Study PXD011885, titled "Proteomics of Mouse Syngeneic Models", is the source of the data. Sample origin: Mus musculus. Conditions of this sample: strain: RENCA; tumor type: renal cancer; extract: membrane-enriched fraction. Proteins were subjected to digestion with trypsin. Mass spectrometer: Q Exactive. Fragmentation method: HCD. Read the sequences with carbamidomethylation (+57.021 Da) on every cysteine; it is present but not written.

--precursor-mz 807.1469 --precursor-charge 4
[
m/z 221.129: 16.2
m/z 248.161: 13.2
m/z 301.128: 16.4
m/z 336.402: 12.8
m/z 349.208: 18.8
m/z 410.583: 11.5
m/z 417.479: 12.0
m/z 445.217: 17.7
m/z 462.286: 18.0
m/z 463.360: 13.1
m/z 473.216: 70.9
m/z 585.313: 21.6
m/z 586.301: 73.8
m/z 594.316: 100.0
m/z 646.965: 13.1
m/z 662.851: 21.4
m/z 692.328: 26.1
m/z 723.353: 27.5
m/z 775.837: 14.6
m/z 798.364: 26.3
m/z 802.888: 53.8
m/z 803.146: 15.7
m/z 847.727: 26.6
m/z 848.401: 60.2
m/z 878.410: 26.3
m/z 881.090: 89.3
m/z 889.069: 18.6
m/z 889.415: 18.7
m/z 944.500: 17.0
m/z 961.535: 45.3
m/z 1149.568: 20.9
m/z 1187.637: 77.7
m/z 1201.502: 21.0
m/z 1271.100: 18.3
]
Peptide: ATYHIVGGDDGDHFTITTHPETNQGVLTTK (90%)
Mods: none | Theoretical neutral mass: 3224.5374 Da | Precursor error: +6.5 ppm | Bonds covered: 13 of 29 | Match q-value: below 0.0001 | Observed mass: 3224.558 Da
Ions assigned: 594.316 -> y11 2+, 1187.637 -> y11, 586.301 -> b5, 473.216 -> b4, 802.888 -> p-NH3 4+, 961.535 -> y9, 723.353 -> y27 4+, 847.727 -> y24 3+, 585.313 -> y11-H2O 2+, 662.851 -> y12 2+, 1201.502 -> b12, 349.208 -> y3, 889.069 -> b25 3+, 1271.100 -> y24 2+, 462.286 -> y4, 445.217 -> a4, 944.500 -> y17 2+, 301.128 -> internal-YH, 803.146 -> p-NH3 4+ 13C, 248.161 -> y2